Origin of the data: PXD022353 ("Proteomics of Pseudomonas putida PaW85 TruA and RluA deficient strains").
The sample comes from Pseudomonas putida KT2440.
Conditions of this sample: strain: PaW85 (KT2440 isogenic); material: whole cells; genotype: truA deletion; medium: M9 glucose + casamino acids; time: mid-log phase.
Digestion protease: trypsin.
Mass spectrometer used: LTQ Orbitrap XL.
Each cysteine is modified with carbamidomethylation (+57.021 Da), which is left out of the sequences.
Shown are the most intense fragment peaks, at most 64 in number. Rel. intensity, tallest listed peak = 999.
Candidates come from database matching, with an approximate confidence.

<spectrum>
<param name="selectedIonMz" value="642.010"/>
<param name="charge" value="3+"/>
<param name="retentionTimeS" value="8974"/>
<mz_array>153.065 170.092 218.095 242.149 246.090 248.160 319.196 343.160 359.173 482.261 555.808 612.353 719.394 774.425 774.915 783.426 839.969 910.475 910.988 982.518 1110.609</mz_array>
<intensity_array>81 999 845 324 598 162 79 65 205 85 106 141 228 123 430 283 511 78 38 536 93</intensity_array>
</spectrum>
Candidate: NMIQVDLKGTTLQYATK
Certainty: 99%
Other candidates: none found
Mods: none
Chemical formula: C84H142N22O27S
Matched intensity: 80%
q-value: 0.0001
Taxon: Pseudomonas putida
Measured neutral mass: 1923.008 Da
Peak assignments: y2 +TK at 248.160, y3 +A at 319.196, y4 +Y at 482.261, y9 at 982.518, y10 +K at 1110.609, y10^2 at 555.808, y11^2 +L at 612.353, y13^2 +VD at 719.394, y14^2 +Q at 783.426, y15^2 +I at 839.969, b2 +NM at 246.090, b3 +I at 359.173, y14-H2O^2 at 774.425, y14-NH3^2 at 774.915, a2 at 218.095, int. IQ at 242.149, int. QVD at 343.160